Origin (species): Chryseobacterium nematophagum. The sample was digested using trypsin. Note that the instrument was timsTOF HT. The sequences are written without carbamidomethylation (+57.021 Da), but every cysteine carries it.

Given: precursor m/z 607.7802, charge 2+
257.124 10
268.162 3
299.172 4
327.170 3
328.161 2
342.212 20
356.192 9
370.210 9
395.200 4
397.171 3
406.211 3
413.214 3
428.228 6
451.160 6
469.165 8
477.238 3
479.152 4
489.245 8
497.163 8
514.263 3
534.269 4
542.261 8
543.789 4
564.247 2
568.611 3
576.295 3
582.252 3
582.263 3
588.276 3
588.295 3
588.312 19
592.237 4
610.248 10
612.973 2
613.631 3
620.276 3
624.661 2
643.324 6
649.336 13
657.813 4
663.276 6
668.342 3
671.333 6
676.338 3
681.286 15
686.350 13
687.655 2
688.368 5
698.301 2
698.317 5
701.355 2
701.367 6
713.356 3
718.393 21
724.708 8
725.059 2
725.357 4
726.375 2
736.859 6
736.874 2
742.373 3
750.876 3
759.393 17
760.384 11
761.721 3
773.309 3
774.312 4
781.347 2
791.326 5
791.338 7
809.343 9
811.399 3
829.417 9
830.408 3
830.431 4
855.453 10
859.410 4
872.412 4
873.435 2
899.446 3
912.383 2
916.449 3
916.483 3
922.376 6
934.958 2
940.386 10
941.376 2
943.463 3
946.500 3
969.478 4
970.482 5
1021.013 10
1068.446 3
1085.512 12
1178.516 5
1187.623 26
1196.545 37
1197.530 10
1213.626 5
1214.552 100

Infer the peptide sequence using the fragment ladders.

Precursor record: m/z 607.7802 | charge 2+ | neutral mass 1213.546 Da.

y series, C-terminal residue first, counted from water plus a proton (19.018):
y ion 406.211: +387.193 = an unresolved gap
y ion 534.269: +128.058 = Q
y ion 718.393: +184.124 = possibly A + L/I (order not shown)
y ion 855.453: +137.060 = H
y ion 970.482: +115.029 = D
y ion 1085.512: +115.030 = D
Spacing between the final y ion and MH+: 129.04 = E

b series, read from the N-terminus, beginning at a proton (1.007):
b ion 497.163: +496.156 = an unresolved gap
b ion 610.248: +113.085 = L/I
b ion 681.286: +71.038 = A
b ion 809.343: +128.057 = Q
b ion 940.386: +131.043 = M
b ion 1068.446: +128.060 = Q
Whole peptide (MH+, less water) minus the last b ion: 128.10 = K

It matches EDDHLAQMQK, which is 1213.540 Da by calculation. The steps do not tell L from I, so the letters chosen there are not shown by the ladders.

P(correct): 0.99
Fragment matches:
406.211  y3
534.269  y4
718.393  y6
855.453  y7
428.228  y7²⁺
970.482  y8
1085.512  y9
497.163  b4
610.248  b5
681.286  b6
809.343  b7
940.386  b8
1068.446  b9
588.276  y5-NH3
701.367  y6-NH3
479.152  b4-H2O
592.237  b5-H2O
663.276  b6-H2O
791.326  b7-H2O
922.376  b8-H2O
469.165  a4
582.252  a5
781.347  a7
1214.552  prec